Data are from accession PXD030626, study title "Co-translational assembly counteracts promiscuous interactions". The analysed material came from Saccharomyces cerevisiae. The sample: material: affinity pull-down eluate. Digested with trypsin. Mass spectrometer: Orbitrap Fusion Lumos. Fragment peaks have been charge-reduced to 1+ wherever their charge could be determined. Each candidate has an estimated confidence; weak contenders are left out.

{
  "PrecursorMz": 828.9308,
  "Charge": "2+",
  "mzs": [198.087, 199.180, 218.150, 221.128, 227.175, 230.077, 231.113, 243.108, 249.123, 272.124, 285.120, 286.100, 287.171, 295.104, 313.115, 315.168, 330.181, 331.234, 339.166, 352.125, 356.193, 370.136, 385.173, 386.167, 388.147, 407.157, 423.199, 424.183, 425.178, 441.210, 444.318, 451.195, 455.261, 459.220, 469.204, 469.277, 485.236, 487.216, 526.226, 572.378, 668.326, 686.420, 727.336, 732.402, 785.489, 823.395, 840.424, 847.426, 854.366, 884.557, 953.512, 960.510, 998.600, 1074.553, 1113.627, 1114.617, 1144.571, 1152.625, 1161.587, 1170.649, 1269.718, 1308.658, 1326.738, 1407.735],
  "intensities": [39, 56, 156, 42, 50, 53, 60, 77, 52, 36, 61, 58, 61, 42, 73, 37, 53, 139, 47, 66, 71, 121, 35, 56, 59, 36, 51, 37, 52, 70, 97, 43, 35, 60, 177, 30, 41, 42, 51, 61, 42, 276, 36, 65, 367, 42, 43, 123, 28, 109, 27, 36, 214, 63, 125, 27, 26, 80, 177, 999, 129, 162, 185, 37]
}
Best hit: GDGTGVGDNVVNQLLAK (99%)
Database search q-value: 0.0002
Source protein: Vesicular-fusion protein SEC18 (SEC18, P18759)
Neutral mass: 1655.847 Da
Fragment annotation: 199.180 (int(LL-28)), 218.150 (y2), 227.175 (int(LL)), 230.077 (b3), 243.108 (int(NQ)), 272.124 (int(VGD)), 313.115 (b4-18), 315.168 (int(GTGV)), 331.234 (y3), 356.193 (int(NQL)), 370.136 (b5-18), 386.167 (int(VGDN)), 388.147 (b5), 444.318 (y4), 455.261 (int(VNQL)), 459.220 (a6), 469.204 (b6-18), 469.277 (int(NQLL)), 487.216 (b6), 526.226 (b7-18), 572.378 (y5), 686.420 (y6), 785.489 (y7), 854.366 (b10-18), 884.557 (y8), 998.600 (y9), 1113.627 (y10), 1170.649 (y11), 1269.718 (y12), 1326.738 (y13)